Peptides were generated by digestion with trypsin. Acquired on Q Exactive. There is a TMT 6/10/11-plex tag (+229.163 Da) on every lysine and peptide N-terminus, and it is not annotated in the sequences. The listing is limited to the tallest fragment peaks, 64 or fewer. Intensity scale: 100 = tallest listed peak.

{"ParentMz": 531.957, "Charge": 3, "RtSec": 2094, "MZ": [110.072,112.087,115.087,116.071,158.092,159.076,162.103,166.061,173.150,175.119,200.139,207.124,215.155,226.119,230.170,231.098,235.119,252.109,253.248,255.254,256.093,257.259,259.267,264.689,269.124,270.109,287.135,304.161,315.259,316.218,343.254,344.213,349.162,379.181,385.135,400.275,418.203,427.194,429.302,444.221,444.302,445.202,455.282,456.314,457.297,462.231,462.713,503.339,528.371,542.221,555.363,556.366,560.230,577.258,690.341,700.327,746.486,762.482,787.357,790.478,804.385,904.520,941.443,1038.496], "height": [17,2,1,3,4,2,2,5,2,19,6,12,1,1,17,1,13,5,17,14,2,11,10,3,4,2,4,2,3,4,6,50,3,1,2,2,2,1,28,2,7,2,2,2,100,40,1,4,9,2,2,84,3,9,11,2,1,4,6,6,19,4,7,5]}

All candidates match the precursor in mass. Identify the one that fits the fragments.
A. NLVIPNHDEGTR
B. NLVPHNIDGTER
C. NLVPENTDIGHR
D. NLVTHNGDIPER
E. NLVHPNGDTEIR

The answer is NLVPHNIDGTER, option B. Matching b and y ions: 7 for A, 13 for B, 6 for C, 6 for D and 9 for E.

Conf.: secure, 99%
Fragment assignments: 457.297 [b2], 556.366 [b3], 344.213 [b1], 462.231 [y4], 429.302 [a2], 804.385 [y7], 175.119 [y1], 230.170 [tag ion], 110.072 [imm. H], 235.119 [int PH], 207.124 [int PH-CO], 690.341 [y6], 528.371 [a3], 577.258 [y5], 941.443 [y8], 790.478 [b5], 787.357 [y7-NH3], 252.109 [int HN], 1038.496 [y9], 316.218 [a1], 158.092 [y1-NH3], 762.482 [a5], 904.520 [b6], 287.135 [y2-NH3], 349.162 [int PHN], 560.230 [y5-NH3], 112.087 [imm. R-NH3], 304.161 [y2], 444.221 [y4-H2O], 445.202 [y4-NH3], 159.076 [int GT], 462.713 [y8-NH3^2], 231.098 [int TE]